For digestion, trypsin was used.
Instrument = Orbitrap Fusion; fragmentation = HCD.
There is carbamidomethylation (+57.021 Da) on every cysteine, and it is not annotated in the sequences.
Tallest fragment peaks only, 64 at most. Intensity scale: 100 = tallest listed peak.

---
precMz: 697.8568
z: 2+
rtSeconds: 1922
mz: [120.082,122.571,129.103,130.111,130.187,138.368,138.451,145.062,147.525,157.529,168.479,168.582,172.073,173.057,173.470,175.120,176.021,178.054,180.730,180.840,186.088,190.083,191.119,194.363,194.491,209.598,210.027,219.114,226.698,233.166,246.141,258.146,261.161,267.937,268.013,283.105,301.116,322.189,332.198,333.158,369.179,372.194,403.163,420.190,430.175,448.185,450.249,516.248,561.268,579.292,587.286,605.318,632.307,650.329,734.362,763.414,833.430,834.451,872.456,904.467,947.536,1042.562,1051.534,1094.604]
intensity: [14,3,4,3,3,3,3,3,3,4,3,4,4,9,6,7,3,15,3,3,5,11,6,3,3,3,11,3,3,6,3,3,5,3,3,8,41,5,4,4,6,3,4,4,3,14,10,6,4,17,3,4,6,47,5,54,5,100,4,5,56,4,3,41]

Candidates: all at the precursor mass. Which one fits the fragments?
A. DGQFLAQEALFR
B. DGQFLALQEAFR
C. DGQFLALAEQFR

Final answer: C, DGQFLALAEQFR.

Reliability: 99%
Interpreted peaks: Imm-F = 120.082 | a2 = 145.062 | b2 = 173.057 | y1 = 175.120 | int. GQ = 186.088 | int. FL-CO = 233.166 | int. FL = 261.161 | b3-H2O = 283.105 | b3 = 301.116 | y2 = 322.189 | int. FLA = 332.198 | int. GQF = 333.158 | a4 = 420.190 | b4-H2O = 430.175 | b4 = 448.185 | y3 = 450.249 | b5 = 561.268 | y4 = 579.292 | b6 = 632.307 | y5 = 650.329 | y6 = 763.414 | y7 = 834.451 | y8 = 947.536 | y9 = 1094.604
Probably mixed in: AFELKPGEVAFAVETLDEK, 3+, precursor 698.37. Ions: b2 = 219.114 | y5 = 605.318 | y6 = 734.362 | y7 = 833.430 | b8 = 872.456 | y8 = 904.467 | b10 = 1042.562 | y9 = 1051.534